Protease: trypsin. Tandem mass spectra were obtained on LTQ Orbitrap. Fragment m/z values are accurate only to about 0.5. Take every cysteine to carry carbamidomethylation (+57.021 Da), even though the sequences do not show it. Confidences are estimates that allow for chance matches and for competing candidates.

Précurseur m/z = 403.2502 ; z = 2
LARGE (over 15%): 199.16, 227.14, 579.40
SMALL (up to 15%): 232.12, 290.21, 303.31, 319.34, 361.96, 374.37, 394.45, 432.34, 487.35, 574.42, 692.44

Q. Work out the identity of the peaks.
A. {"y5": 579.40, "b2": 227.14, "a2": 199.16, "y3": 319.34, "y4": 432.34, "b3": 374.37, "b4": 487.35, "y2": 232.12, "b5": 574.42}

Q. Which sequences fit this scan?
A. {"IIFLSGR": "very strong"}

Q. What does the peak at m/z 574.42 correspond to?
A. At m/z 574.42 the ion is b5, which denotes the first 5 residues (IIFLS), charge 1+.

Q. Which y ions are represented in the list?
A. y2, y3, y4 and y5.

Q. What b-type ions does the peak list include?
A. b2, b3, b4 and b5.